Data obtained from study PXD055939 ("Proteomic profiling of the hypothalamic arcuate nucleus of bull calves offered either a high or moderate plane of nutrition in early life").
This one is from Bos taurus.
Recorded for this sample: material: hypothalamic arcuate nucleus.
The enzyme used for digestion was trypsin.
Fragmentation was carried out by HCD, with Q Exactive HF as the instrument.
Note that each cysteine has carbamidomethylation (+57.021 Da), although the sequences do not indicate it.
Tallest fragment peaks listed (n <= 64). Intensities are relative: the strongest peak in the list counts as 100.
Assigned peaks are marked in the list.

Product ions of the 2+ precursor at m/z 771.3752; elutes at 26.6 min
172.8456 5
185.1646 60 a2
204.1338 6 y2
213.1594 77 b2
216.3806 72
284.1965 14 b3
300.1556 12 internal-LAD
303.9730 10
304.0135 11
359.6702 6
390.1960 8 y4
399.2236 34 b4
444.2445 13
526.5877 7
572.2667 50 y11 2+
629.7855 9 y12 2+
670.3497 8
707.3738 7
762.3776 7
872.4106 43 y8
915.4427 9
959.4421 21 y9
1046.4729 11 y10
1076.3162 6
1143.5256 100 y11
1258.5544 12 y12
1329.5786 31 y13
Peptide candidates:
1. VLADPSSPQQEGEGK | 99%
Formula: C64H104N18O26 | Mass error: -0.7 ppm | Share of listed intensity explained: 75% | Bond coverage: 8 of 14 | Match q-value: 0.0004 | Precursor neutral mass: 1540.736 Da